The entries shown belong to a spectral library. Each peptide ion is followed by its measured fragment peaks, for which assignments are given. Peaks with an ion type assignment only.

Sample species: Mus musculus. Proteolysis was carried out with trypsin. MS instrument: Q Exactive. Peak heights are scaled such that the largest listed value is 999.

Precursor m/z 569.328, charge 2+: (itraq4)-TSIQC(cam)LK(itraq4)
101.071 86 Imm-Q
133.043 108 Imm-C(cam)
145.108 538 intact tag
218.160 215 a1
246.157 159 b1
291.215 999 y1
315.179 51 b2-H2O
333.189 218 b2
404.299 391 y2
418.278 149 a3
428.262 59 b3-H2O
446.272 203 b3
546.334 65 a4
560.330 93 precursor-H2O²⁺
564.330 454 y3
574.332 181 b4
674.381 102 y4-H2O
675.363 282 y4-NH3
692.388 252 y4
734.361 83 b5
805.472 133 y5
892.504 298 y6
Chance of being right: 99%

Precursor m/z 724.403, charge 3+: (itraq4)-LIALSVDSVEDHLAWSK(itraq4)
102.055 89 Imm-E
110.071 657 Imm-H
145.108 503 intact tag
157.133 97 internal IA-CO
159.092 147 Imm-W
159.113 124 internal SV-CO
185.129 140 internal IA
187.108 92 internal SV
201.124 90 internal LS
223.155 97 internal HL-CO
225.098 108 internal DH-CO
230.198 169 a1
251.150 109 internal HL
253.093 127 internal DH
258.193 469 b1
291.215 821 y1
298.212 126 internal IAL
302.135 144 internal SVD
371.277 331 b2
378.247 874 y2
442.314 745 b3
555.399 384 b4
564.326 597 y3
624.420 294 b5-H2O
635.363 999 y4
642.431 239 b5
748.449 410 y5
856.529 184 b7
885.509 169 y6
925.547 155 b8-H2O
943.555 100 b8
1000.533 124 y7
1129.575 123 y8
Chance of being right: 99%